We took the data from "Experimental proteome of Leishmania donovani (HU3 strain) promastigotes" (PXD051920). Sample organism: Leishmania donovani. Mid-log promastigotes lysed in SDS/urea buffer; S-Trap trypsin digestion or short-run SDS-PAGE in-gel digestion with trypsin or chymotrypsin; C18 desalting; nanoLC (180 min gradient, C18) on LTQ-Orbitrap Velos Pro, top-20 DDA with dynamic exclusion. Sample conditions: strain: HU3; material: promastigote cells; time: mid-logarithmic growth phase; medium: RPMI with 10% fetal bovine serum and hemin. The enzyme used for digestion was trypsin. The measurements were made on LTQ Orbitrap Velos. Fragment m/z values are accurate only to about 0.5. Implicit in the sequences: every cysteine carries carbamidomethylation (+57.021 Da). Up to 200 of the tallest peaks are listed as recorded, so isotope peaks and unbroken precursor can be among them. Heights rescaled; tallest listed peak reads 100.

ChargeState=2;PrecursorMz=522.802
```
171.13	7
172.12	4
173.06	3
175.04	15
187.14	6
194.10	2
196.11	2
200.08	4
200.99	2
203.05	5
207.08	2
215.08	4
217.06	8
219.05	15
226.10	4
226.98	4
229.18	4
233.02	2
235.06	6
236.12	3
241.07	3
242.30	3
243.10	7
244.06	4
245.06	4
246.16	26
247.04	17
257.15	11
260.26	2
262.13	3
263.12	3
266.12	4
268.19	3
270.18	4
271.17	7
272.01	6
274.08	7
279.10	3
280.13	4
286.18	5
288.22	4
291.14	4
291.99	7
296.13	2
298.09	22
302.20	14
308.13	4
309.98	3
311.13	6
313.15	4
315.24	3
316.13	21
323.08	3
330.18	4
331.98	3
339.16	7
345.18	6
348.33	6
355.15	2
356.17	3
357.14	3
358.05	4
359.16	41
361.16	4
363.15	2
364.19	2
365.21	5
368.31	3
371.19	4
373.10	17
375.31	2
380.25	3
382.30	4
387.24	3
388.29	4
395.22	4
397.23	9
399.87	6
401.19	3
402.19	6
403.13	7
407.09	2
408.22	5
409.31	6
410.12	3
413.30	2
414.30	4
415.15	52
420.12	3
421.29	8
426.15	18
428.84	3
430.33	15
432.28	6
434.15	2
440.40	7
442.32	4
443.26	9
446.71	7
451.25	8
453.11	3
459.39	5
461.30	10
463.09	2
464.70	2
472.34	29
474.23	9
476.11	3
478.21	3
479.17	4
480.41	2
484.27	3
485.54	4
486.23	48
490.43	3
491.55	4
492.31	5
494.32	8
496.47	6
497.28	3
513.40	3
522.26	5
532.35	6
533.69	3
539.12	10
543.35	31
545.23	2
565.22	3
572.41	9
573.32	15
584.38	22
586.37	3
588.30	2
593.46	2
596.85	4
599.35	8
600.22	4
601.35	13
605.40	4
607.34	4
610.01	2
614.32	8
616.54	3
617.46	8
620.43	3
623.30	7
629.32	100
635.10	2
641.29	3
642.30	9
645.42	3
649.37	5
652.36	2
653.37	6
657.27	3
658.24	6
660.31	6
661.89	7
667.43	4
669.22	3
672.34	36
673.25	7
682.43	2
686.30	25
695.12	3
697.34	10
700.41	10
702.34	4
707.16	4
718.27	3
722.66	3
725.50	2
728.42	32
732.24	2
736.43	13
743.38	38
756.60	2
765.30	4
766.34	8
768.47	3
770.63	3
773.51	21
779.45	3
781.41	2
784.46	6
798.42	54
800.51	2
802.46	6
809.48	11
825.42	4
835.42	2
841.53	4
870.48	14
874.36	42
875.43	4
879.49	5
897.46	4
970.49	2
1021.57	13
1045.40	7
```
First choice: AVMAEALLAR
P(correct): 99%
Competing matches: none close
PTMs: none
Formula: C45H81N13O13S
Matched intensity: 25%
Bond coverage: 8 of 9
Measured neutral mass: 1043.589 Da
Peaks accounted for: 171.13 b2, 175.04 y1, 246.16 y2, 274.08 a3, 302.20 b3, 345.18 a4, 355.15 b4-H2O, 359.16 y3, 373.10 b4, 472.34 y4, 474.23 a5, 543.35 y5, 573.32 b6, 672.34 y6, 673.25 y6 iso1, 686.30 b7, 743.38 y7, 781.41 b8-H2O, 870.48 b9, 874.36 y8, 875.43 y8 iso1